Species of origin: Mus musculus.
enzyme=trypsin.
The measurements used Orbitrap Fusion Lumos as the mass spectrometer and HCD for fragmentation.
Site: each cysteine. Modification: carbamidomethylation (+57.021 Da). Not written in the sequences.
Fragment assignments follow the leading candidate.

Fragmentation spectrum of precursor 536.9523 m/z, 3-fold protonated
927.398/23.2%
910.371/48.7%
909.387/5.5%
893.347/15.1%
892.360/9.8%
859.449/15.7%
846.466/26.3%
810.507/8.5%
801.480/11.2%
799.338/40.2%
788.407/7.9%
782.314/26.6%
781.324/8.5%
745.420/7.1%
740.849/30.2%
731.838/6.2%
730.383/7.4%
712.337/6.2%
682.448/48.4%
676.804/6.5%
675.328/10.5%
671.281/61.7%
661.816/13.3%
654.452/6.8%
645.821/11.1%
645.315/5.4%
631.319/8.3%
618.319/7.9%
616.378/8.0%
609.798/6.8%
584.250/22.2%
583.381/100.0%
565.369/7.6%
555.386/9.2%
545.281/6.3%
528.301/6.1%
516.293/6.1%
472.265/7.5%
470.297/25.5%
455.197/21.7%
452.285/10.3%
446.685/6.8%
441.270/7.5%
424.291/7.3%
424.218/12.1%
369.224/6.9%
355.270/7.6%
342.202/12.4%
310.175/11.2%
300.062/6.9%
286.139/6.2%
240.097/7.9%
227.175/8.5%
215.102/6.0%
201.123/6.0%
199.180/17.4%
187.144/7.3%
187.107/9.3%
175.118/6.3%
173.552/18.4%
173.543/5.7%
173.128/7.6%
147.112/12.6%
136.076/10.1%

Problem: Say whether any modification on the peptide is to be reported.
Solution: No modifications to list.

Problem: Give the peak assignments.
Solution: 136.076 Imm-Y, 147.112 y(1), 199.180 internal-LL-CO, 227.175 internal-LL, 310.175 y(2), 342.202 internal-LLD, 355.270 b(3), 424.218 y(3), 441.270 internal-LDLV, 452.285 b(4)-H2O, 455.197 y(7)-H2O++, 470.297 b(4), 555.386 a(5), 565.369 b(5)-H2O, 583.381 b(5), 584.250 y(4), 654.452 a(6), 671.281 y(5), 675.328 y(11)-H2O++, 682.448 b(6), 781.324 y(6)-H2O, 782.314 y(6)-NH3, 799.338 y(6), 810.507 b(7), 909.387 y(7)-H2O, 910.371 y(7)-NH3, 927.398 y(7)

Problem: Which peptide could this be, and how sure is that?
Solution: KLLDLVQQSCNYK
Certainty: 0.99